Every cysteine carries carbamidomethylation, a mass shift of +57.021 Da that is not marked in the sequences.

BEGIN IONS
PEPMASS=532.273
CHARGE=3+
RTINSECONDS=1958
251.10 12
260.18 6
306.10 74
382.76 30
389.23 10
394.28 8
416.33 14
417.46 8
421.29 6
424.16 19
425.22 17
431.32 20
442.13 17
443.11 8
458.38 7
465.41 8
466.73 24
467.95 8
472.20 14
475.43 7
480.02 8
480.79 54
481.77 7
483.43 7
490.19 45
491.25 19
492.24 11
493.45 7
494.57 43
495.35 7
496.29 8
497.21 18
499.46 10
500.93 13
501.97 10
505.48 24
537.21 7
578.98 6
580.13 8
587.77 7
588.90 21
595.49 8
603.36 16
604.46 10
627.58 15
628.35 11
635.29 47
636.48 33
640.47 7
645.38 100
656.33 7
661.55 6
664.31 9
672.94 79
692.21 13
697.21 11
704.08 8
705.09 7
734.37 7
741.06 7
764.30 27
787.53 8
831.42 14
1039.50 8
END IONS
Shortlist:
1) LHDRNQPVTLDMR, probability 99%
Share of listed intensity explained: 44%
Bonds covered: 8 of 12
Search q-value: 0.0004
Assigned peaks: {"306.10": "y2", "421.29": "y3", "635.29": "y5", "734.37": "y6", "831.42": "y7", "416.33": "y7²⁺", "537.21": "y9²⁺", "672.94": "y11²⁺", "494.57": "y12³⁺", "251.10": "b2", "764.30": "b6", "382.76": "b6²⁺", "431.32": "b7²⁺", "587.77": "b10²⁺", "645.38": "b11²⁺", "578.98": "b10-H2O²⁺"}

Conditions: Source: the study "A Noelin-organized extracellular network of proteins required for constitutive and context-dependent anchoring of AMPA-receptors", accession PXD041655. Species listed for the study: Mus musculus and Rattus norvegicus. Conditions of this sample: method: Orbitrap Elite, nanoLC-MS/MS, CID top-10, positive; genotype: wild type; treatment: affinity purification with anti-GluA1-4 antibody mix. The sample was digested using trypsin. MS2 fragmentation method: CID. Fragments were measured at unit resolution, so match them within 0.5 m/z.